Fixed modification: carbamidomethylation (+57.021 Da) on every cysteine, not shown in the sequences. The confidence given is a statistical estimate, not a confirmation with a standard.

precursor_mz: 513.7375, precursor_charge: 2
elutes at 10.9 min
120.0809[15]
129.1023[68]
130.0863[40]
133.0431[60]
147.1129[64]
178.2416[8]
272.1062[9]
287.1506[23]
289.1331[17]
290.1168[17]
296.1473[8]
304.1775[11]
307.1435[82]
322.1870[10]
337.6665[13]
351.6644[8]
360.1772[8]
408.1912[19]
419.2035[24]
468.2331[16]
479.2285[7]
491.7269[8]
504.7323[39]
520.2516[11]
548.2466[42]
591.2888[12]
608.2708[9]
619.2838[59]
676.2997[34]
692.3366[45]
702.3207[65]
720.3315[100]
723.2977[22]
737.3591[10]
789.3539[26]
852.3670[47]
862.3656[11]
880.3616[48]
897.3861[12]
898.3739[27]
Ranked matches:
- FRDEATCK, probability 99%
Mass error: +0.4 ppm
Protein match: Epidermal growth factor receptor (EGFR, P00533)
Position in protein: 254-261
Stretches of unproven order: F1-R2
Matched peaks:
mz,ion
147.1129,y_1
307.1435,y_2
408.1912,y_3
479.2285,y_4
608.2708,y_5
723.2977,y_6
304.1775,b_2
419.2035,b_3
548.2466,b_4
619.2838,b_5
720.3315,b_6
880.3616,b_7
129.1023,y_1-H2O
130.0863,y_1-NH3
289.1331,y_2-H2O
290.1168,y_2-NH3
287.1506,b_2-NH3
702.3207,b_6-H2O
351.6644,b_6-H2O²⁺
520.2516,a_4
591.2888,a_5
692.3366,a_6
852.3670,a_7
504.7323,precursor-H2O²⁺
120.0809,immonium F
133.0431,immonium C(cam)

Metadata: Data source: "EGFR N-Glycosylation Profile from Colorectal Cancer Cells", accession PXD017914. The sample under study is from Homo sapiens. Conditions of this sample: material: EGFR immunoprecipitate from colorectal cancer cells (in-gel digest); extract: EGFR immunoprecipitation, ~170 kDa gel band. The digest was prepared with trypsin. Peptides were fragmented with HCD and the spectra were recorded on Orbitrap Fusion.